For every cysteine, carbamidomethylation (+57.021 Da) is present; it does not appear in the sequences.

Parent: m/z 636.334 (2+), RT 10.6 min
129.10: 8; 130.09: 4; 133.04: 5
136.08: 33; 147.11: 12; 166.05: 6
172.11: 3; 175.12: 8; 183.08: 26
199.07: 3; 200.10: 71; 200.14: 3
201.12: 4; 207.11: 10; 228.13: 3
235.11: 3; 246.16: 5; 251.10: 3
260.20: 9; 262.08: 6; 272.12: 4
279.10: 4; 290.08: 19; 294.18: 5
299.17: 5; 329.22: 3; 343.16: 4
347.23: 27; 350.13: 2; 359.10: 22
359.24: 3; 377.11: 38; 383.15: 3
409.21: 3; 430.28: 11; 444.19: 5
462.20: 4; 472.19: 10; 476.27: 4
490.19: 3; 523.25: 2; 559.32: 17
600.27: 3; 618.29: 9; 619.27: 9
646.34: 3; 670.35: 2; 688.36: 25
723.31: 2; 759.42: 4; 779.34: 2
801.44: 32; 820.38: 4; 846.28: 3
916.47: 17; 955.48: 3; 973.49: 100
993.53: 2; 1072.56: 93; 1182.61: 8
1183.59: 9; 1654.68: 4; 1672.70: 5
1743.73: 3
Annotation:
y1 175.12
y2 246.16
y3 359.24
y4 430.28
y5 559.32
y6 688.36
y7 801.44
y8 916.47
y9 973.49
y10 1072.56
b2 200.10
b3 299.17
y6-H2O 670.35
y9-H2O 955.48
y11-H2O 1182.61
y11-NH3 1183.59
b2-NH3 183.08
a2 172.11
internal QV-CO 200.14
internal QV 228.13
internal VGD 272.12
Peptide call: AQVGDLEEALAR, 99%
PTMs: none
Intensity explained: 58%
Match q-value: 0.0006

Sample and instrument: Deep-scale proteomes of cell line models used in SARS-CoV-2 research (Calu-3, Caco-2, ACE2-transfected A549, Vero E6) and proteome changes upon viral infection of Vero E6 cells, reanalysed here. Enzyme: trypsin. Spectra were acquired on Orbitrap Fusion Lumos.